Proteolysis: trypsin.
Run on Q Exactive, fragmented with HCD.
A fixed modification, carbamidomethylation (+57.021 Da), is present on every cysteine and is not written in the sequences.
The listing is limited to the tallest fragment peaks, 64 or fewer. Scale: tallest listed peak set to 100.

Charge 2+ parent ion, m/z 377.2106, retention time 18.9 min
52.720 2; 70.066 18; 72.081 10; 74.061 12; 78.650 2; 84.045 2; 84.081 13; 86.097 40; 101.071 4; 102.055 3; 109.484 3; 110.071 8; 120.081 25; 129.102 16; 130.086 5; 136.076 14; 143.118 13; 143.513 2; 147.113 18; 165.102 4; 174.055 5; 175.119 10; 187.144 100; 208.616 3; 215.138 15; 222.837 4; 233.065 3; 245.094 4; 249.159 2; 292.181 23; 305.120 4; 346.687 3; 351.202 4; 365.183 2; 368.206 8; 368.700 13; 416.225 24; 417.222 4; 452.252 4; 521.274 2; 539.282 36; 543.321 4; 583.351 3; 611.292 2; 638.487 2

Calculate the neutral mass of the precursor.
752.407 Da, where the mass equals 2 times (m/z − 1.00728).

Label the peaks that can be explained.
187.144 (a2), 86.097 (imm. L/I), 539.282 (y5), 120.081 (imm. F), 147.113 (y1), 129.102 (y1-H2O), 215.138 (b2), 84.081 (imm. K-NH3), 368.700 (prec-NH3 2+), 74.061 (a1), 368.206 (prec-H2O 2+), 130.086 (y1-NH3), 452.252 (y4), 351.202 (y3), 521.274 (y5-H2O)

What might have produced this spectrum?
TLSTGFK, 95%

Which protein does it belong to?
Epimerase family protein SDR39U1 (PSYICH_LOCUS15132, A0A9P0DBH0), residues 289 to 295.